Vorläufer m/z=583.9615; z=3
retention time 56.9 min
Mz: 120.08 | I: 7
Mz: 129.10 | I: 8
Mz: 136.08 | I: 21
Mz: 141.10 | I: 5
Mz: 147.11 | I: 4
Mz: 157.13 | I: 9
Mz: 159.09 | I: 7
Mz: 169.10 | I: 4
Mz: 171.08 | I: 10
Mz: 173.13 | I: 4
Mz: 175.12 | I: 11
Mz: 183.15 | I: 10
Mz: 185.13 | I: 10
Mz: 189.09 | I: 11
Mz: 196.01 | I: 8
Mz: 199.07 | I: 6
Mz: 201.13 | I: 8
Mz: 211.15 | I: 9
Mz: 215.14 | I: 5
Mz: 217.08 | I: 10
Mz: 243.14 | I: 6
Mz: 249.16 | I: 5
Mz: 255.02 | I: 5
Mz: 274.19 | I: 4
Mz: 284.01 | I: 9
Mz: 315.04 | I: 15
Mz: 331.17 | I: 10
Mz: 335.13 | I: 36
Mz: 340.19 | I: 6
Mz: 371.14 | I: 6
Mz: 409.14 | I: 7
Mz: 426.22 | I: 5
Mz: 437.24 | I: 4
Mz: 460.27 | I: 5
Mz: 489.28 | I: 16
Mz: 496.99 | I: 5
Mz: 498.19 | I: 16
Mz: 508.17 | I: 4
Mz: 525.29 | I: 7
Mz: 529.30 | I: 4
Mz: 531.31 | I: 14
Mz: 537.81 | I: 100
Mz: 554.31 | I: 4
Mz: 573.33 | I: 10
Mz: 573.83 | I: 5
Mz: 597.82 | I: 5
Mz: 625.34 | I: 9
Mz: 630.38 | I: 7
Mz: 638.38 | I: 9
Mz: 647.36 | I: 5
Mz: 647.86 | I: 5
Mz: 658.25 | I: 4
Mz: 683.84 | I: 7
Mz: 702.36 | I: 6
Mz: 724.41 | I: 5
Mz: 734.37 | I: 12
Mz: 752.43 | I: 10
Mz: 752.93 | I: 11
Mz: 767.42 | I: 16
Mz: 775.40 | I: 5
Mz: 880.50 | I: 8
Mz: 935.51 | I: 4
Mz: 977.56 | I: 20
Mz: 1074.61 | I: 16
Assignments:
175.12  y1
426.22  y3
525.29  y4
638.38  y5
767.42  y6
880.50  y7
977.56  y8
489.28  y8 2+
1074.61  y9
537.81  y9 2+
573.33  y10 2+
217.08  b2
529.30  y9-NH3 2+
199.07  b2-H2O
658.25  b6-H2O
189.09  a2
141.10  int AP-CO
169.10  int AP
183.15  int PL-CO
211.15  int PL
215.14  int LE-CO
243.14  int LE
340.19  int PLE
437.24  int PPLE
159.09  Imm-W
Match: N[Deamidated]TDSWAPPLEIVNHR
Confidence: high
Competing matches: n/a
Molecular formula: C77H116N22O25
Error: +8.3 ppm
Share of listed intensity explained: 48%
Neutral mass: 1748.863 Da
Order not shown by the fragments: N1-T2, D3-W5, N13-H14

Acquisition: Organism(s): Homo sapiens. Cleavage enzyme: trypsin. Fragmentation by HCD.